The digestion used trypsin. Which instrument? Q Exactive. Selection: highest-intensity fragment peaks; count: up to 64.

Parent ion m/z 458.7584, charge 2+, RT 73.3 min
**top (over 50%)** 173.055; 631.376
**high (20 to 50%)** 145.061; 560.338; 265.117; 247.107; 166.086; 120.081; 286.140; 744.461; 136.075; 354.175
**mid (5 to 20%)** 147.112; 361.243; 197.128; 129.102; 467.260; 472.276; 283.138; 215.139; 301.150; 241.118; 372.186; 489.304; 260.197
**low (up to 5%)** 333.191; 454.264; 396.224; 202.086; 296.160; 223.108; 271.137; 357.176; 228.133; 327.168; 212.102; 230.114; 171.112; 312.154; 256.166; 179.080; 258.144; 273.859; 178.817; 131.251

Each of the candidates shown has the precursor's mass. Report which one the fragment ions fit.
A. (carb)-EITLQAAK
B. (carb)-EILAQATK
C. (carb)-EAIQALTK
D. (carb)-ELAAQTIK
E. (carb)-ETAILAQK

Best fit: D
Number of matched b and y ions: 5 for A, 5 for B, 6 for C, 10 for D and 3 for E.

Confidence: probable
Peak assignments:
y1+ 147.112
y2+ 260.197
y3+ 361.243
y4+ 489.304
y5+ 560.338
y6+ 631.376
y7+ 744.461
b1+ 173.055
b2+ 286.140
b3+ 357.176
y1-H2O+ 129.102
y4-NH3+ 472.276
a1+ 145.061
a2+ 258.144
int. TI-H2O 197.128
int. QT-H2O 212.102
int. TI 215.139
int. QT 230.114
int. LAA 256.166
int. AAQ 271.137
int. AQT-H2O 283.138
int. AQT 301.150
int. AAQT 372.186